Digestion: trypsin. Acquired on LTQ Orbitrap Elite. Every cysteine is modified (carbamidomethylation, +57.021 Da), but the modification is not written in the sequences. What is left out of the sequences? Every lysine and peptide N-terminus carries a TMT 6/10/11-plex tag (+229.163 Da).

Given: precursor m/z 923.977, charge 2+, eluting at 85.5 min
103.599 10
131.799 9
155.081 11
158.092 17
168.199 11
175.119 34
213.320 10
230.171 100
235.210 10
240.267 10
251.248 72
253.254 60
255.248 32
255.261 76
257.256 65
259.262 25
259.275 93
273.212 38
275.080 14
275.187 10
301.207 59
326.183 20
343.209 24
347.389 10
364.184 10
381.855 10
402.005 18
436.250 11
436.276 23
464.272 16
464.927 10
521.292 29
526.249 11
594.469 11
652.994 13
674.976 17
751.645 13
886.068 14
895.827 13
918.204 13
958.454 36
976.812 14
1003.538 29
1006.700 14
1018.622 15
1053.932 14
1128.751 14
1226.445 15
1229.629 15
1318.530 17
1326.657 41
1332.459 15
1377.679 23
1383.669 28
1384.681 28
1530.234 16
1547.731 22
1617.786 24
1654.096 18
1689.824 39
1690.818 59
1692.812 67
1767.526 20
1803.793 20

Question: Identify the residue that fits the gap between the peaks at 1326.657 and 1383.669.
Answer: That is a gap of 57.012, so it matches glycine (G) (residue mass 57.021).

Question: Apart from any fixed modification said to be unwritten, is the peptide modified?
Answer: No, none.

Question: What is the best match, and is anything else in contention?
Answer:
1. AYGPGLTGGVCNQPAR: 99%

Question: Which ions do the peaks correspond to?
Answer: 230.171 tag ion, 301.207 b1, 1326.657 y13, 273.212 a1, 958.454 y9, 175.119 y1, 1003.538 b9, 521.292 b3, 1384.681 y14 iso1, 1383.669 y14, 343.209 y3, 436.276 a2, 326.183 y3-NH3, 158.092 y1-NH3, 464.272 b2

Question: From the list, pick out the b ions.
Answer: b1, b2, b3 and b9.

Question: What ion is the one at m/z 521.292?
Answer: That's b3 at m/z 521.292, in other words the first 3 residues (AYG), charge 1+.

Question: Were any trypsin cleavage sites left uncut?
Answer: No site was missed.